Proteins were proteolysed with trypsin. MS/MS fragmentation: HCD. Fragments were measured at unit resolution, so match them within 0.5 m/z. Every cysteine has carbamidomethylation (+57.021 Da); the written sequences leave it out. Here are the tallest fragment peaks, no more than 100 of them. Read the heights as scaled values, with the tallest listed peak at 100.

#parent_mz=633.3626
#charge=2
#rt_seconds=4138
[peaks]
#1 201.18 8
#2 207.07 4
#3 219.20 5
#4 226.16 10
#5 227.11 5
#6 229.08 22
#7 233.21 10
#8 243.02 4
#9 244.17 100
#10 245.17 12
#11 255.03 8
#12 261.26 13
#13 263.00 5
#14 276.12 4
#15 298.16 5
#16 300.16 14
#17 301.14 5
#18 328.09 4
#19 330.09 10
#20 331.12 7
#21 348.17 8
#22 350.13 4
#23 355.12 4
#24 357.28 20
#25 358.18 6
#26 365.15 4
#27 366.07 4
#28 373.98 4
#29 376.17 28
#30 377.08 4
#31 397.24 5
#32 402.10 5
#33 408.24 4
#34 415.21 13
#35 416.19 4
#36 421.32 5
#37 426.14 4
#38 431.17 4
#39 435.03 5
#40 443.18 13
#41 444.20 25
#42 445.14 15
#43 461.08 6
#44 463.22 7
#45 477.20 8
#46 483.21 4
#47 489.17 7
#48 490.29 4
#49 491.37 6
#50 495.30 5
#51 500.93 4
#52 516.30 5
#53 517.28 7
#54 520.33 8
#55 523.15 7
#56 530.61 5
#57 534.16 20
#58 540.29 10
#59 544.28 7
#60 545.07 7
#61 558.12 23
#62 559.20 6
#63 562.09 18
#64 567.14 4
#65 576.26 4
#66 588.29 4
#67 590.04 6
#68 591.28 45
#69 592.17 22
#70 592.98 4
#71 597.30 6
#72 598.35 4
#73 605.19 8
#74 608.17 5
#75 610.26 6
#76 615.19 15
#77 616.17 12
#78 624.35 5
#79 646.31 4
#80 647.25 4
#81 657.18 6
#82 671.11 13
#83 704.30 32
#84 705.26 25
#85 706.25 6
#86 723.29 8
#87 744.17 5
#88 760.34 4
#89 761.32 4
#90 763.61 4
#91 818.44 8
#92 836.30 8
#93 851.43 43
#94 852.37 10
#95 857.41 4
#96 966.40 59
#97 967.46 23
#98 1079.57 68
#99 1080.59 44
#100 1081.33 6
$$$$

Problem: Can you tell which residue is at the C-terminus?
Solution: K (lysine).

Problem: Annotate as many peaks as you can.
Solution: 244.17 y2, 357.28 y3, 444.20 y4, 591.28 y5, 704.30 y6, 851.43 y7, 966.40 y8, 1079.57 y9, 540.29 y9²⁺, 300.16 b3, 415.21 b4, 562.09 b5, 226.16 y2-H2O, 397.24 b4-H2O, 544.28 b5-H2O, 358.18 y3 isotope, 416.19 b4 isotope, 592.17 y5 isotope, 852.37 y7 isotope, 967.46 y8 isotope, 1080.59 y9 isotope

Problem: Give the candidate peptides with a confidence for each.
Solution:
1) SVLDFLFSIPK (confident, 99%)

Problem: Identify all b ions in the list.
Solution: b3, b4 and b5.

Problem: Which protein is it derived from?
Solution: Sporulation kinase E (kinE, O31661), residues 75 to 85.

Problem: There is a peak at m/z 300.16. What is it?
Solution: The peak at m/z 300.16 is assigned to b3, which represents the first 3 residues (SVL), charge 1+.